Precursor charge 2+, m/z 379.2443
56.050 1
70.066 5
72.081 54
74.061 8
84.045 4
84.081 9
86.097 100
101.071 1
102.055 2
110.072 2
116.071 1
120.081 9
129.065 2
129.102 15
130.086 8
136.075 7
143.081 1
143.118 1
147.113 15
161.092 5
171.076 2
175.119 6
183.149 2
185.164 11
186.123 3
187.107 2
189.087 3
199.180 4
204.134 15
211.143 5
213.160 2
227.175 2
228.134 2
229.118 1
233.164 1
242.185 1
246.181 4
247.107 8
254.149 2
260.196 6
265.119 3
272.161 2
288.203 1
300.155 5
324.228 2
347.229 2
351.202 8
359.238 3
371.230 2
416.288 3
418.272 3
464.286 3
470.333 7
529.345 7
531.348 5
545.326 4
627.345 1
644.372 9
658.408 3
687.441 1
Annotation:
147.113	y1
260.196	y2
470.333	y4
189.087	b2
129.102	y1-18
130.086	y1-17
242.185	y2-18
171.076	b2-18
74.061	a1
161.092	a2
183.149	PL-28 internal
187.107	SV internal
199.180	LL-28 internal
211.143	PL internal
227.175	LL internal
324.228	PLL internal
70.066	Imm-P
72.081	Imm-V
84.081	Imm-K-17
86.097	Imm-L/I
Leading candidate: TSVPLLK (more likely than not, 70%) / other (less likely, 30%)
Measured neutral mass: 756.474 Da

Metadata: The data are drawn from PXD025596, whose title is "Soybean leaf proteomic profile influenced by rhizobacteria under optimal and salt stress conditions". The biological material was derived from Glycine max. Soybean seeds were inoculated with the rhizobacteria Rhizobium sp. SL42, Hydrogenophaga sp. SL48, or both, with or without Bradyrhizobium japonicum, and grown under optimal or 150 mM NaCl conditions. Leaf proteomes were compared between inoculated and control plants to study growth promotion and salt stress responses. The digestion used trypsin. The peptides were measured on Q Exactive HF.